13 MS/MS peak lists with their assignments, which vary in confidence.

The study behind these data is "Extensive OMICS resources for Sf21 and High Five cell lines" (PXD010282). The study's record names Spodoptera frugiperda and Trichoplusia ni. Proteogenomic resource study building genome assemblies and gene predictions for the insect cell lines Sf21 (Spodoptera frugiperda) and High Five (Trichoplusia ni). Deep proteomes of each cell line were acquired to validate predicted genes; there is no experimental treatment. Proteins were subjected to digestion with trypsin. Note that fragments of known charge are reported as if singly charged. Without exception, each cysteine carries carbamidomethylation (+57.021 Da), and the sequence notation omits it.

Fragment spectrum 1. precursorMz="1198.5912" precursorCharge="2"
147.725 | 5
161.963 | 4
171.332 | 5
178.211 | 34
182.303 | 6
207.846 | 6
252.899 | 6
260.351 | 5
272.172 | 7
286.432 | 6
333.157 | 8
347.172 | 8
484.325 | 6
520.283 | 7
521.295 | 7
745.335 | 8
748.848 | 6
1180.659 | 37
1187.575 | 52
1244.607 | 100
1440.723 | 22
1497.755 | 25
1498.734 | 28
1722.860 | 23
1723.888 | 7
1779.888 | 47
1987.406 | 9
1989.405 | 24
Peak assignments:
333.157,b3
347.172,y3
1187.575,y11
1244.607,y12
1440.723,y14
1497.755,y15
1722.860,y17
1779.888,y18
Hits:
1. GFQGQVGPQGPVGPP[Oxidation]GLQGFQGDR 35%

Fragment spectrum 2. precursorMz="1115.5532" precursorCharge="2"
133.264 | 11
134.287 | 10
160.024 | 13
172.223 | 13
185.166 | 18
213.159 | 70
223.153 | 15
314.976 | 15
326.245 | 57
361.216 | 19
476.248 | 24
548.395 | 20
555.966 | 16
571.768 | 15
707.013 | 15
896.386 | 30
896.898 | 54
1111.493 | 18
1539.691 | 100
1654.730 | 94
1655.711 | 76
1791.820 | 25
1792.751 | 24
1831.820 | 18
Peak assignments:
185.166,a2
213.159,b2
326.245,b3
361.216,y3
476.248,y4
896.386,y16^2
1111.493,y10
1539.691,y14
1654.730,y15
Hits:
1. VIILHN[Deamidated]GEIETQGSFDDVSR 85%

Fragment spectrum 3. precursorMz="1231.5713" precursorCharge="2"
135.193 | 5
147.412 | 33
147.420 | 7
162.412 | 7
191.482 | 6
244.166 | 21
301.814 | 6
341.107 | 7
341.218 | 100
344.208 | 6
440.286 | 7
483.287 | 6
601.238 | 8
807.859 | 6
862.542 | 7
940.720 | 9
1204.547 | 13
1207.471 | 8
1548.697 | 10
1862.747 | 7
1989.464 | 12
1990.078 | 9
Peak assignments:
244.166,y2
341.218,y3
440.286,y4
1204.547,y10
Hits:
1. TVENDLEIIDDPMEDEYVPPK at M+1 60%

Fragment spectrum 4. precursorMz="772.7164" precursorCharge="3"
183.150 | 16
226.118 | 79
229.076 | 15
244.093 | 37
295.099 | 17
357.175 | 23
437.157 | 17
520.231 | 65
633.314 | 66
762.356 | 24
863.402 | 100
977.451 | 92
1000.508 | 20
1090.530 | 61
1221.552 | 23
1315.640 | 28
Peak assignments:
226.118,int. PQ
244.093,b2
357.175,b3
520.231,y4
633.314,y5
762.356,y6
863.402,y7
977.451,y8
1090.530,y9
1315.640,y11
Hits:
1. ENIDQISSLPQINTEIGQCR at M+1 90%

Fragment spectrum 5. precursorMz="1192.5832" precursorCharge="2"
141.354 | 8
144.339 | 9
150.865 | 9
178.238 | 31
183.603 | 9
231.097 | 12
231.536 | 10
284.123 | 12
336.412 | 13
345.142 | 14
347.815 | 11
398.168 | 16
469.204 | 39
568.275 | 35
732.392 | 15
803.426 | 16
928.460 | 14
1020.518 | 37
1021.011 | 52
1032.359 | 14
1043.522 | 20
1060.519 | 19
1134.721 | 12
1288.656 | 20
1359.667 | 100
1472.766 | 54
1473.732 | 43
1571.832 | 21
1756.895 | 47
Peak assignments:
231.097,b2
284.123,int. PAN[Deamidated]
345.142,b3
398.168,int. NPAN[Deamidated]
469.204,int. PAN[Deamidated]GQ
568.275,int. PAN[Deamidated]GQV
732.392,y7
803.426,y8
1020.518,y20^2
1021.011,y20^2 13C
1060.519,y10
1288.656,y12
1359.667,y13
1472.766,y14
1571.832,y15
1756.895,y17
Hits:
1. TENPAN[Deamidated]GQVIAEVQEAGKADVDK 90%

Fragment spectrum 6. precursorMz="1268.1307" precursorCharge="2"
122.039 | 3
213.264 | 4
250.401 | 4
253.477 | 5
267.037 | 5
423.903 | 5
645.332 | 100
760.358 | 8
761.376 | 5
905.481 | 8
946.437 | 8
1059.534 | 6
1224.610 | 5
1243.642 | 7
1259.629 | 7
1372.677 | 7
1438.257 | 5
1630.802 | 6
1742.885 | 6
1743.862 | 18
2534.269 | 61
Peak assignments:
645.332,y6
760.358,y7
905.481,b8
946.437,y8
1059.534,y9
1243.642,y11
1372.677,y12
1742.885,y15
Hits:
1. AEQTAYKLEQEIALWDPSTNAR at M+1 90%

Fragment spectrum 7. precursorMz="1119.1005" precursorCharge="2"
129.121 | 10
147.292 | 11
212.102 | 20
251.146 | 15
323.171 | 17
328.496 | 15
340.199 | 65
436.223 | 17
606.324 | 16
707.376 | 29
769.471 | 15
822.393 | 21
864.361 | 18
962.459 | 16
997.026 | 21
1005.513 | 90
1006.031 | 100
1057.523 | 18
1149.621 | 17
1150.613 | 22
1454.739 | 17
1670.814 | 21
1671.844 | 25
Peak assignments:
340.199,int. PNK
436.223,y4
606.324,y6
707.376,y7
822.393,y8
1005.513,y19^2
1149.621,y11
1454.739,y14
1670.814,y16
Hits:
1. IIPNKSEGTFTIIDTGIGMTK at M+1 90%

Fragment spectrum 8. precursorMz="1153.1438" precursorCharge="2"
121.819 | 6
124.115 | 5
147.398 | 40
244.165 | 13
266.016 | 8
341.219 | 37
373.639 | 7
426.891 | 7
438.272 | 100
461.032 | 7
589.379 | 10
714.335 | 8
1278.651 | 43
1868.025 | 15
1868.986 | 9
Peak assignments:
244.165,y2
341.219,y3
438.272,y4
1278.651,b12
Hits:
1. FPAPQHDLTLASPPPLLAPPPK at M+1 60%

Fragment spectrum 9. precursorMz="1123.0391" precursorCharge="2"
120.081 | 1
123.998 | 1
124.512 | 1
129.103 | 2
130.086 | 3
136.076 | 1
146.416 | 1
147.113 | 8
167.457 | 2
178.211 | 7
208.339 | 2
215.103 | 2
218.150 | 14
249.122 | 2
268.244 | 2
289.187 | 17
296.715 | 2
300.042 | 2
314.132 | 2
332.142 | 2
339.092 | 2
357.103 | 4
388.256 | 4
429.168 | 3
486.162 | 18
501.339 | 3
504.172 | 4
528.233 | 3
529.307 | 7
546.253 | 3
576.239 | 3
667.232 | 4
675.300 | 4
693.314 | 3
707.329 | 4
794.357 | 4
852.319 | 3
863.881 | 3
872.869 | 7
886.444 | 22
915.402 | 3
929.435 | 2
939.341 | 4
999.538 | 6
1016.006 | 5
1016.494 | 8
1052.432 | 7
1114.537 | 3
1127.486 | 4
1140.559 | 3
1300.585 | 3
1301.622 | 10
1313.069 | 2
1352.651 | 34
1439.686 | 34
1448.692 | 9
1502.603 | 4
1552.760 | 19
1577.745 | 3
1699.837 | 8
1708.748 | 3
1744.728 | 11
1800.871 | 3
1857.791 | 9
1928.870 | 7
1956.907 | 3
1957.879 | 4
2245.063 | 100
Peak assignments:
120.081,imm F
129.103,y1-H2O
130.086,y1-NH3
147.113,y1
215.103,b2
218.150,y2
249.122,int. TF
289.187,y3
388.256,y4
501.339,y5
528.233,b5-H2O
675.300,b6-H2O
693.314,b6
999.538,y10-H2O
1016.006,y19^2
1114.537,parent-NH3^2
1127.486,b10
1352.651,y13
1439.686,y14
1502.603,b14
1552.760,y15
1699.837,y16
1744.728,b16
1800.871,y17
1857.791,b17
1956.907,b18
2245.063,parent
Hits:
1. VDTETFLSPDTCGGIELVAAK and a sodium ion in place of a proton (+21.982 Da), position not fixed by the fragments 90%

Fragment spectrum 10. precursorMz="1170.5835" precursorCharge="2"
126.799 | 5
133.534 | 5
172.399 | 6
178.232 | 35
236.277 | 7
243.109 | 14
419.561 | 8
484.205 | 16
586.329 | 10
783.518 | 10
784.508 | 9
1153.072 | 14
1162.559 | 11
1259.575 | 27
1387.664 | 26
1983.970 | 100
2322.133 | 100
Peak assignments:
243.109,b2
484.205,int. PEQE
586.329,y5
1259.575,y11
1387.664,y12
1983.970,y17
Hits:
1. QNIPEQEIKNDESEVNPVTR at M+1 90%

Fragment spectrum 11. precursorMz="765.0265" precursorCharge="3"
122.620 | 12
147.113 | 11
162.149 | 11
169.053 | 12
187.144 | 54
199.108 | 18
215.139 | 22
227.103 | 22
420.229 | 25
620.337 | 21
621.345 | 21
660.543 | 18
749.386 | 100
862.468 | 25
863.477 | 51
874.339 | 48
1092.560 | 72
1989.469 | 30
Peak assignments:
147.113,y1
187.144,a2
199.108,int. PE-CO
215.139,b2
227.103,int. PE
420.229,y3
620.337,y5
621.345,y5 13C
749.386,y6
862.468,y7
863.477,y7 13C
874.339,b8
1092.560,y9
Hits:
1. TLNADDEDPEVTEIESLCIK at M+2 90%

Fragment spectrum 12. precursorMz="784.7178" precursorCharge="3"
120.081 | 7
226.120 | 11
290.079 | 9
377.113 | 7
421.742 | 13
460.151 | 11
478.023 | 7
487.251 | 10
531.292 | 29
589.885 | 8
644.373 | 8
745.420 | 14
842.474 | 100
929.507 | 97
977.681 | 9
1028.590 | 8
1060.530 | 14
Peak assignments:
120.081,imm F
290.079,int. CE
377.113,int. ESC
421.742,y8^2
531.292,y5
644.373,y6
745.420,y7
842.474,y8
929.507,y9
Hits:
1. LSN[Deamidated]GFVVESCETVSPTLGNNVK 90%

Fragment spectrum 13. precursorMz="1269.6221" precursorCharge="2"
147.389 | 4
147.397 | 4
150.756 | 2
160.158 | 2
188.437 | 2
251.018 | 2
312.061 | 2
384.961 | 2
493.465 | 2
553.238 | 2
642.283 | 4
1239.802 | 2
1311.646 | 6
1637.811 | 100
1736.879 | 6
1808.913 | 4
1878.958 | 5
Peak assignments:
642.283,b7-NH3
1311.646,y12
1637.811,y16
1736.879,y17
1878.958,y19
Hits:
1. QEATSAAAAVPASAPASQQSPACLPR at M+1 60%